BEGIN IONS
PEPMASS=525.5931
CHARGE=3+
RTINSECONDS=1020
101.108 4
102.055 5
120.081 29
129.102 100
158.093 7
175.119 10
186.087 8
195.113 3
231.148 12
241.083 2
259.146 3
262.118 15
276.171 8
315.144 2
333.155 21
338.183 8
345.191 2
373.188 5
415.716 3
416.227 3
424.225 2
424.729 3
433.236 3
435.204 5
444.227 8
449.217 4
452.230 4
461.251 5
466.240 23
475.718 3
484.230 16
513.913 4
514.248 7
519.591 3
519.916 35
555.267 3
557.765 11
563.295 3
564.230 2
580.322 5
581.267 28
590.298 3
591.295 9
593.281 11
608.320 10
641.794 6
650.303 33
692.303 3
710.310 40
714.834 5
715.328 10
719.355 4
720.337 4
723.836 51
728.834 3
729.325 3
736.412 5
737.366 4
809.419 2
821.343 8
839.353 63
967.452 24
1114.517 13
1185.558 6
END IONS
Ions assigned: 175.12 [y1], 338.18 [y2], 466.24 [y3], 581.27 [y4], 710.31 [y5], 839.35 [y6], 967.45 [y7], 484.23 [y7++], 1114.52 [y8], 557.77 [y8++], 1185.56 [y9], 593.28 [y9++], 650.30 [y10++], 723.84 [y11++], 276.17 [b2], 461.25 [b4], 608.32 [b5], 736.41 [b6], 433.24 [b7++], 555.27 [b9++], 158.09 [y1-NH3], 449.22 [y3-NH3], 692.30 [y5-H2O], 821.34 [y6-H2O], 475.72 [y7-NH3++], 641.79 [y10-NH3++], 714.83 [y11-H2O++], 715.33 [y11-NH3++], 259.15 [b2-NH3], 373.19 [b3-NH3], 444.23 [b4-NH3], 591.30 [b5-NH3], 424.23 [b7-H2O++], 101.11 [a1], 580.32 [a5], 519.59 [precursor-H2O+++], 519.92 [precursor-NH3+++], 186.09 [int NA], 262.12 [int FN], 333.16 [int FNA], 102.06 [imm(E)], 120.08 [imm(F)]
Possible identities:
#1 KFNAFKEEDQYR | very high
Modified residues: none
Molecular formula: C71H103N19O22
Cleavages seen: 11 of 11
From protein: Secreted protein (Celly_2131, F0REX7)

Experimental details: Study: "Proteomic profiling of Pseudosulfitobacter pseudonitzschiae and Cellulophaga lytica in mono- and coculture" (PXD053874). Organisms in this study: Cellulophaga lytica and Pseudosulfitobacter pseudonitzschiae. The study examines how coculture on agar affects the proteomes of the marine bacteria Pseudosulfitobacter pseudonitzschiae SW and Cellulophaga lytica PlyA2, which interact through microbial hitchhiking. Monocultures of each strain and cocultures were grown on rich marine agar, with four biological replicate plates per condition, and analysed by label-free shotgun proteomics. The sample: material: cells from agar colonies; medium: RMAR agar (1.2% agar). The proteins underwent trypsin digestion. MS2 spectra: HCD, acquired on Orbitrap Exploris 480.